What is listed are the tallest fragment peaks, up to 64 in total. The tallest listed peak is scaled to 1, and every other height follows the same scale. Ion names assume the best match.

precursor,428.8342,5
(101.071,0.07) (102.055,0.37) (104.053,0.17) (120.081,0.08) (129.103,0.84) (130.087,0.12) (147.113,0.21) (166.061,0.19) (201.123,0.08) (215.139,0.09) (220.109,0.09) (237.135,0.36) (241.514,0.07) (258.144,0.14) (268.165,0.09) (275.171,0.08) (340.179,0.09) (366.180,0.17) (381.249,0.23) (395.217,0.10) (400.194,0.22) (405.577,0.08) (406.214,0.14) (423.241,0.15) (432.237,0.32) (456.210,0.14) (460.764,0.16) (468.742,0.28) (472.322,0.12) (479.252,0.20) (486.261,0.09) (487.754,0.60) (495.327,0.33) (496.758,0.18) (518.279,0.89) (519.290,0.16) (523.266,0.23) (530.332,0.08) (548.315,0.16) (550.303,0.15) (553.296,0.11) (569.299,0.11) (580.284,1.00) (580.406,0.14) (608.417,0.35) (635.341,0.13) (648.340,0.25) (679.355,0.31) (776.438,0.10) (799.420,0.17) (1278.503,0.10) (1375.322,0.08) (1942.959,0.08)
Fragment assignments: {"147.113": "y(1)", "275.171": "y(2)", "406.214": "y(3)", "519.290": "y(4)", "648.340": "y(5)", "776.438": "y(6)", "432.237": "y(7) 2+", "496.758": "y(8) 2+", "553.296": "y(9) 2+", "635.341": "y(16) 3+", "237.135": "b(2)", "366.180": "b(3)", "550.303": "b(5)", "460.764": "b(8) 2+", "518.279": "b(9) 2+", "129.103": "y(1)-H2O", "130.087": "y(1)-NH3", "258.144": "y(2)-NH3", "487.754": "y(8)-H2O 2+", "395.217": "b(7)-H2O 2+", "101.071": "immonium Q", "102.055": "immonium E", "104.053": "immonium M"}
Call: VHELAKELDIESKELMQK (confidence 99%)
Molecular formula: C93H158N24O31S
Bonds covered: 13 of 17
Source protein: Translation initiation factor IF-2 (infB, A0A1M6B4N7)

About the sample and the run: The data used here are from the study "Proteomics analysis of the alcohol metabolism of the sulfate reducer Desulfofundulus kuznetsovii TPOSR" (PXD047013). The sample material stems from Desulfofundulus sp. TPOSR. Proteins were cut into peptides with trypsin. MS instrument: Orbitrap Exploris 480 | fragmentation: HCD.